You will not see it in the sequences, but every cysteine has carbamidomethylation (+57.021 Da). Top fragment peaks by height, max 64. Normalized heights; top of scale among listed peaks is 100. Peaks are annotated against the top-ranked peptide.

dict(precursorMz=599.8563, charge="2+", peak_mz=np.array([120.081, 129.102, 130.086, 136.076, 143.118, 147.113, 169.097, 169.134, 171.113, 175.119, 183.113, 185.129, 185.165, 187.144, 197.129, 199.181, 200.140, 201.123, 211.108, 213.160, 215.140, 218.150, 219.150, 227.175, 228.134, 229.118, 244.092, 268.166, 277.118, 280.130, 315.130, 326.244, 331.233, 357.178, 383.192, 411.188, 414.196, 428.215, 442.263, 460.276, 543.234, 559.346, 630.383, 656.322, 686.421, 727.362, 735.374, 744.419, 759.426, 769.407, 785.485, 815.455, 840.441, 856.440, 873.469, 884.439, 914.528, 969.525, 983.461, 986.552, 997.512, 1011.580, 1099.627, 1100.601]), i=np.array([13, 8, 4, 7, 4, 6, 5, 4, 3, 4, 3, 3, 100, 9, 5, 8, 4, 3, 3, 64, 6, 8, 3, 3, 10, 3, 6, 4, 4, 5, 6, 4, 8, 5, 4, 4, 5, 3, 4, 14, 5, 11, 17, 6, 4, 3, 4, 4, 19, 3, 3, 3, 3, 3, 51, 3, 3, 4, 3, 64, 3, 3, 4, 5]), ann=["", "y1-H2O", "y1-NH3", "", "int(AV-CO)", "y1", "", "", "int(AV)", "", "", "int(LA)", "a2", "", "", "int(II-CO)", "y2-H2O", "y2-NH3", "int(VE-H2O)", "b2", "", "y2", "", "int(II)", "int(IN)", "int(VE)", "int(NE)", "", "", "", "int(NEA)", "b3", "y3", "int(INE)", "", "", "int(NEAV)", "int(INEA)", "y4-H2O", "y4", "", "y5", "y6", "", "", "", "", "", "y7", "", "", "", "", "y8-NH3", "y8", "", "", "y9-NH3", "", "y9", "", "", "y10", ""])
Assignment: VIINEAVELAK, 99%
Calculated monoisotopic mass: 1197.6969 Da
Mass error: +1.0 ppm
Intensity explained: 77%
Bond coverage: 10 of 10
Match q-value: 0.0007
Protein match: Transcription antitermination protein NusB (nusB, Q2SYC5)
Position in protein: 102-112
Protein's organism: Burkholderia thailandensis
Observed mass: 1197.698 Da
Stretches of unproven order: none

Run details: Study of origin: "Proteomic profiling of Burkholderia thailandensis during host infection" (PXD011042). The study covers Homo sapiens and Burkholderia thailandensis. Conditions of this sample: extract: total lysate (input); fraction: gel band 9. Protein digestion was performed with trypsin. Instrument of acquisition: Q Exactive.